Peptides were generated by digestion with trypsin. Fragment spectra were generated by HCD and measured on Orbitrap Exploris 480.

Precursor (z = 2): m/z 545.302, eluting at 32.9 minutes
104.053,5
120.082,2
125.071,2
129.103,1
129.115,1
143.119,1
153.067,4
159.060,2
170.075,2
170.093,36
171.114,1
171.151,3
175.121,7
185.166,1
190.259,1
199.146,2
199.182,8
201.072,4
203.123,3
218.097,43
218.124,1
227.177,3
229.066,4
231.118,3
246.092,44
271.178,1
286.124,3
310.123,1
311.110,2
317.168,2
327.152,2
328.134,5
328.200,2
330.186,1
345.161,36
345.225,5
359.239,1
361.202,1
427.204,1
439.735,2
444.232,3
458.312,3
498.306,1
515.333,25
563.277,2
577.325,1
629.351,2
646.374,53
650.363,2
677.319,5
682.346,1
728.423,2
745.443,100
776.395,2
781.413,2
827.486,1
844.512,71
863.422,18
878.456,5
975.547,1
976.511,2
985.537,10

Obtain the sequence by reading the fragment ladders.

The precursor sits at m/z 545.302 with charge 2+, so the neutral mass is 1088.589 Da.

y series from the C-terminal end, starting value H2O + H+ (19.018):
y1 175.121: +156.103 = R
y3 345.225: +170.104 = a gap, perhaps A + V, or G + L/I
y4 458.312: +113.087 = L/I
y5 515.333: +57.021 = G
y6 646.374: +131.041 = M
y7 745.443: +99.069 = V
y8 844.512: +99.069 = V
y9 975.547: +131.035 = M
Going from the last y ion to the whole peptide (MH+): 114.05 = N

We read the b series from the N-terminus, starting from a proton (1.007):
b2 246.092: +245.085 = a gap, perhaps M + N
b3 345.161: +99.069 = V
b4 444.232: +99.071 = V

Reading, N- to C-terminus: NMVVMGL(170.104 Da)R (unresolved stretches are given as masses). L = Leu or Ile.

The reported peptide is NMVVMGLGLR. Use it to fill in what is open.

Gap 170.104 -> GL (170.106)
Total: 1088.583 Da calculated, 1088.589 Da from the precursor.

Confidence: 99%
Peak assignments: M immonium = 104.053, R immonium = 129.115, internal GL-CO = 143.119, internal GL = 171.114, internal VV-CO = 171.151, y1+ = 175.121, internal VV = 199.146, internal MV-CO = 203.123, a2+ = 218.097, b2-NH3+ = 229.066, internal MV = 231.118, b2+ = 246.092, y2-NH3+ = 271.178, a3+ = 317.168, b3-H2O+ = 327.152, b3-NH3+ = 328.134, y3-NH3+ = 328.200, internal MVV = 330.186, b3+ = 345.161, y3+ = 345.225, b4-NH3+ = 427.204, b4+ = 444.232, y4+ = 458.312, y5-NH3+ = 498.306, y5+ = 515.333, y6-NH3+ = 629.351, y6+ = 646.374, y7-NH3+ = 728.423, y7+ = 745.443, y8-NH3+ = 827.486, y8+ = 844.512, y9+ = 975.547